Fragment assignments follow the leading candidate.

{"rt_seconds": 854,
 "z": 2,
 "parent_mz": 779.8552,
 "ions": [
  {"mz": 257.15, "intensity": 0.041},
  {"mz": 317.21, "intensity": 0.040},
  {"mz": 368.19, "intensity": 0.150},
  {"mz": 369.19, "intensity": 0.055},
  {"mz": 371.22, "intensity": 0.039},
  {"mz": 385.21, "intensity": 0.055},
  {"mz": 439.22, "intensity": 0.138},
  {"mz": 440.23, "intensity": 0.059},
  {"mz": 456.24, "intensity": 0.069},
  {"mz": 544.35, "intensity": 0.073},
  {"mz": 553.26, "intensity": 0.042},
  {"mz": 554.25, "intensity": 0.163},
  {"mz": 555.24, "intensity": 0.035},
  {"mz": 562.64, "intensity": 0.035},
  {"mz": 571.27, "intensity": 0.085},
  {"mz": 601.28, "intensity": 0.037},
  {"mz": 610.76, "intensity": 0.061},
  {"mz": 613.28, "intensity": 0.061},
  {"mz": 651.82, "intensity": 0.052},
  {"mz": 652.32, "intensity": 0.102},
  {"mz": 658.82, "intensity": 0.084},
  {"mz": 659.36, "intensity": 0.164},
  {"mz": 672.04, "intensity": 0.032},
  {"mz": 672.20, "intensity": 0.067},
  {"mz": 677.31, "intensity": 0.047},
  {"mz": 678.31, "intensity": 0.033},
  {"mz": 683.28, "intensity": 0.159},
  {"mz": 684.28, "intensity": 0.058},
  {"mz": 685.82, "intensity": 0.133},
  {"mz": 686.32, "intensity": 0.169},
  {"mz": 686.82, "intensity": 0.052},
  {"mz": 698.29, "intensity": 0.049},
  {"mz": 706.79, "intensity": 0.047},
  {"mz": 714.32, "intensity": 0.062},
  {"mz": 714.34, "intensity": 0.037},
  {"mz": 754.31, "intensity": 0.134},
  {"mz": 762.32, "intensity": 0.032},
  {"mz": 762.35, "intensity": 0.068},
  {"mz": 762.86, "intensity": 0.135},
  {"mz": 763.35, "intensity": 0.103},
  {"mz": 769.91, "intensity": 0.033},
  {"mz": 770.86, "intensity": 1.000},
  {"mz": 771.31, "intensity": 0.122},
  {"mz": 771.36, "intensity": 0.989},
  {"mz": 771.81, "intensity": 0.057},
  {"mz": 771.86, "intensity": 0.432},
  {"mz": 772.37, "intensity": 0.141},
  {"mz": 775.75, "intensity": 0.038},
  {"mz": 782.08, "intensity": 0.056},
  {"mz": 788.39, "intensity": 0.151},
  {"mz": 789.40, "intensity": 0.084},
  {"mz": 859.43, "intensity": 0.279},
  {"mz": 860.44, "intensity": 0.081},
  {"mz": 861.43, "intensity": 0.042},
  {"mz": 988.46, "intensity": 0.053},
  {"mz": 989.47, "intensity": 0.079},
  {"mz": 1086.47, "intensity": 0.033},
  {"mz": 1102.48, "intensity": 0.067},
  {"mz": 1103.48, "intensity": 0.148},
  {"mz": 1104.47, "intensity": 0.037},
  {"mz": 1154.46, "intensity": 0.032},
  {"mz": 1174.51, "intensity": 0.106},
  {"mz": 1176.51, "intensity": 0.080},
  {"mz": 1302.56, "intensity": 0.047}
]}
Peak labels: {"317.21": "y3 +QGL", "544.35": "y5 +RA", "659.36": "y6 +D", "788.39": "y7 +E", "859.43": "y8 +A", "988.46": "y9 +E", "1103.48": "y10 +D", "1174.51": "y11 +A", "1302.56": "y12 +Q", "651.82": "y12 2+", "257.15": "b2 +QQ", "385.21": "b3 +Q", "456.24": "b4 +A", "571.27": "b5 +D", "685.82": "b12 2+", "371.22": "y4-NH3", "1086.47": "y10-NH3", "368.19": "b3-NH3", "439.22": "b4-NH3", "553.26": "b5-H2O", "554.25": "b5-NH3", "683.28": "b6-NH3", "754.31": "b7-NH3", "1154.46": "b10-NH3", "672.20": "a6", "770.86": "prec-H2O 2+", "555.24": "b5-NH3 isotope", "684.28": "b6-NH3 isotope", "789.40": "y7 isotope", "860.44": "y8 isotope", "1104.47": "y10 isotope"}
Call: QQQADEAEDRAQGL
P(correct): 0.99
Formula: C61H99N21O27; Theoretical neutral mass: 1557.7019 Da; Error: -3.9 ppm; Explained intensity: 52%; Backbone bonds with an ion: 10 of 13; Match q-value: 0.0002; From protein: Tropomyosin alpha-4 chain (TPM4, P67936); Residues: 18-31; Observed mass: 1557.696 Da; Residues the ladder does not order: R10-A11, G13-L14

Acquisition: Sample species: Homo sapiens. Sample conditions: material: neural retina; clinical group: healthy (no visual impairment). Cleaved with chymotrypsin. Spectra from timsTOF Pro 2. Fragment tolerance: 0.5 m/z.